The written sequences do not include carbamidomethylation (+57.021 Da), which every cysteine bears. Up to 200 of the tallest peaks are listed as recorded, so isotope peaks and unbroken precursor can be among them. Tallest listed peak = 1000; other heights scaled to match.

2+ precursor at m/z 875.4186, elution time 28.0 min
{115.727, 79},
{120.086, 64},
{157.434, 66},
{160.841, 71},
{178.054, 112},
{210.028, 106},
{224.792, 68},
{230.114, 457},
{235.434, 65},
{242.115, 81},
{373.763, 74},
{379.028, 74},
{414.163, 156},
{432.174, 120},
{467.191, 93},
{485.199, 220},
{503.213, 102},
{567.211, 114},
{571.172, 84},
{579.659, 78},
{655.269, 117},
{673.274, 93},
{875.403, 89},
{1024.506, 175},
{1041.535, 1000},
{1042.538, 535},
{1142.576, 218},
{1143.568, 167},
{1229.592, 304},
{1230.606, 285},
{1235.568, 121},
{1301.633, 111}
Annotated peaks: y2 at 230.11, b5-H2O at 432.17, b6-H2O at 503.21, y10-NH3 at 1024.51, y10 at 1041.54, y10 isotope at 1042.54, y11 at 1142.58, y12 at 1229.59, b13 at 1235.57
Putative peptide: SSSSTASTPTATRPSTPN (90%)
Modifications: none; Chemical formula: C69H116N22O31; Precursor error: +2.8 ppm; Cleavages seen: 5 of 17; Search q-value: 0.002; Order taken from the database: S1-A6, P9-R13, P14-T16, P17-N18

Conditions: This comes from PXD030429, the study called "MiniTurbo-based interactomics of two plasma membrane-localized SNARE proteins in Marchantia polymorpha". Sample organism: Marchantia polymorpha. Enzyme: trypsin. The instrument was Q Exactive, and the fragmentation method was HCD.